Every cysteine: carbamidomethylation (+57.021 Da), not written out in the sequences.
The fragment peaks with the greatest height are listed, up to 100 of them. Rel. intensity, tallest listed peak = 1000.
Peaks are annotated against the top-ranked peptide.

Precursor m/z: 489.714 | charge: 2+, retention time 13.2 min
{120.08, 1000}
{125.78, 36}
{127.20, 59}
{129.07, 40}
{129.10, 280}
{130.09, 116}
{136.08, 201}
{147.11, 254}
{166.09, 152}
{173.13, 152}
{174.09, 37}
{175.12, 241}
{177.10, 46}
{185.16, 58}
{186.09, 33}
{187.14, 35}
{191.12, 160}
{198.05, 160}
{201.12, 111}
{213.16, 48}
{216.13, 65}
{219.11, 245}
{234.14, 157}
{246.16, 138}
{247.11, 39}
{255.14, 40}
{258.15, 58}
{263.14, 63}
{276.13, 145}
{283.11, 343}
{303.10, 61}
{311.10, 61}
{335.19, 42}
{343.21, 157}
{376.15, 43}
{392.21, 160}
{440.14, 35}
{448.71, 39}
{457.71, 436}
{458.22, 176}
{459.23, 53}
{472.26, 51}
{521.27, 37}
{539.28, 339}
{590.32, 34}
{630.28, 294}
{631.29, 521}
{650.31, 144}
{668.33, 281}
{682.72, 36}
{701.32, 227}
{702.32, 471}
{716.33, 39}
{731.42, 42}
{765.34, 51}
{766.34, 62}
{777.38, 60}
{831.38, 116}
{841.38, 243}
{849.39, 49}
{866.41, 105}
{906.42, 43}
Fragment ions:
147.11  y1 +K
234.14  y2 +S
335.19  y3 +T
392.21  y4 +G
539.28  y5 +F
668.33  y6 +E
831.38  y7 +Y
311.10  b2 +M[+15.9949]Y
440.14  b3 +E
129.10  y1-H2O
130.09  y1-NH3
216.13  y2-H2O
521.27  y5-H2O
650.31  y6-H2O
376.15  b3-CH4SO
283.11  a2
457.71  prec-CH4SO++
120.08  Imm-F
136.08  Imm-Y
Sequences that fit:
1. M[+15.9949]YEFGTSK (confidence 99%)
Formula: C43H63N9O15S; Calculated mass: 977.4164 Da; Explained intensity: 46%; Bonds covered: 7 of 7; Organism: Stylophora pistillata; Observed mass: 977.413 Da

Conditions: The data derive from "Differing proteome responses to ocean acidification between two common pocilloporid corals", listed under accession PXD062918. The origin of the sample is Stylophora pistillata. Conditions of this sample: material: whole body tissue; treatment: seawater pCO2 ~480 ppm (control); time: 62 days; medium: seawater at 28 C; method: Q Exactive HF, label-free. Digestion was done with trypsin. Frag. method: HCD.